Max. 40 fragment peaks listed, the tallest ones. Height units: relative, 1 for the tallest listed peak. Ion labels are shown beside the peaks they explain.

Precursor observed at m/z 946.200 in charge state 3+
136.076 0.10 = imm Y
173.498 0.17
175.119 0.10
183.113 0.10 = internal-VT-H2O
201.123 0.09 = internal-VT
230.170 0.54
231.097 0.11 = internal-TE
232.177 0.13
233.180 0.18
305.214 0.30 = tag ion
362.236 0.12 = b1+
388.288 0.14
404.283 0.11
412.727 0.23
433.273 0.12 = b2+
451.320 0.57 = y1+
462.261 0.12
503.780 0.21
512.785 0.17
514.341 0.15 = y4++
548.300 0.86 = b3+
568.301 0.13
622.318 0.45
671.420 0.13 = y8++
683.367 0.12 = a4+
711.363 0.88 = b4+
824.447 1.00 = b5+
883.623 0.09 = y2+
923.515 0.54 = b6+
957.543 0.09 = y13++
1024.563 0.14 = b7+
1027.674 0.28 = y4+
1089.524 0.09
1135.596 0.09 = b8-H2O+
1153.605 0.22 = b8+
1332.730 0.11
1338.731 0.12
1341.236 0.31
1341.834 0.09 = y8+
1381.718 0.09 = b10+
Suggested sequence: (+304.21)-GADYLVTEVENGGSLGSK(+304.21)K(+304.21) (99%)
Modified residues: a TMTpro tag on the N-terminus, a TMTpro tag on K18 and a TMTpro tag on K19; Molecular formula: C106[13C]21H209N25[15N]6O40; Calculated monoisotopic mass: 2835.5800 Da; Intensity explained: 66%; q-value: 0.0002; Precursor neutral mass: 2835.578 Da; Order not fixed by the main ion series: V9-E10, G12-L15, G16-S17

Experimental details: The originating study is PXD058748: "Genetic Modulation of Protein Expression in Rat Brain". Biological source: Rattus norvegicus. Experimental condition: material: whole brain. Proteolysis: trypsin. Instrument and fragmentation method: Orbitrap Fusion, HCD.